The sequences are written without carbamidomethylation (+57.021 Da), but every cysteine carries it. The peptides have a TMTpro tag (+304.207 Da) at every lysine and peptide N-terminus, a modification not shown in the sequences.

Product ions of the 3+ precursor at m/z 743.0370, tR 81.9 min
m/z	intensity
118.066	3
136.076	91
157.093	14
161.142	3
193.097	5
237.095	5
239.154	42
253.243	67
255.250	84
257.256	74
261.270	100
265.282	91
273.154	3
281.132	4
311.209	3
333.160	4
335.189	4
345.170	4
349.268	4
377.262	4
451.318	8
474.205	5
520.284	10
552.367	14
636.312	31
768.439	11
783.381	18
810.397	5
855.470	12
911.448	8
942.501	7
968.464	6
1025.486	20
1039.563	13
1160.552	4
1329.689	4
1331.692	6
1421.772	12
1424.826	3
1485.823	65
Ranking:
  TDDFQGGYPSSSETK, 99%
Elemental formula: C84[13C]14H149N19[15N]4O35
Error: -2.1 ppm
Bond coverage: 11 of 14
Residues the ladder does not order: T1-D3, S12-E13
Explained peaks: y_1 (451.318), y_2 (552.367), y_4 (768.439), y_5 (855.470), y_6 (942.501), y_7 (1039.563), y_7++ (520.284), b_3 (636.312), b_4 (783.381), b_5 (911.448), b_6 (968.464), b_7 (1025.486), Y immonium (136.076)

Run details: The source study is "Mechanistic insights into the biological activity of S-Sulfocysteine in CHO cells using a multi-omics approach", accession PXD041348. Taxonomy: Cricetulus griseus. The sample: run type: fraction series; strain: CHO-K1 GS; material: cells; extract: tryptic peptides, high pH reversed-phase fraction; fraction: fraction 2. Cleavage enzyme: trypsin. What were the spectra measured on? timsTOF Pro.